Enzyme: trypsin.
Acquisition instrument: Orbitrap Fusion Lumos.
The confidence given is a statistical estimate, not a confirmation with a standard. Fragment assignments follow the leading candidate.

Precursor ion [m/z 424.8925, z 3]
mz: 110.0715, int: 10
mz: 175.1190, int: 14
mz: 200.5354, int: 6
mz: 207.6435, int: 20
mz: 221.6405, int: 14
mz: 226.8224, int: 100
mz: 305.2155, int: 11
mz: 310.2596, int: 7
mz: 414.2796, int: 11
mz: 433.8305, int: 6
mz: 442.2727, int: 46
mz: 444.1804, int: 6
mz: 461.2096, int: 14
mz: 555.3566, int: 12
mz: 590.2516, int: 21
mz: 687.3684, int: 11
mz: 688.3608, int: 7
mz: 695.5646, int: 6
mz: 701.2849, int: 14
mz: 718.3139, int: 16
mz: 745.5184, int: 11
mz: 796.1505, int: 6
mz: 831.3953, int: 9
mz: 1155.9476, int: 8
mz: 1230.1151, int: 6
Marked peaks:
y1 +R 175.1190
y4 +NGD 461.2096
y5 +E 590.2516
y6 +Q 718.3139
y7 +L 831.3953
b1 +(+304.21)-H 442.2727
b1^2+ 221.6405
b2 +L 555.3566
y4-NH3 444.1804
y6-NH3 701.2849
a1 414.2796
imm. H 110.0715
whole tag 305.2155
Candidate peptides: {"(+304.21)-HLQENGDR": "confident"}
Modifications: a TMTpro tag on the N-terminus
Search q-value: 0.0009
Observed mass: 1271.656 Da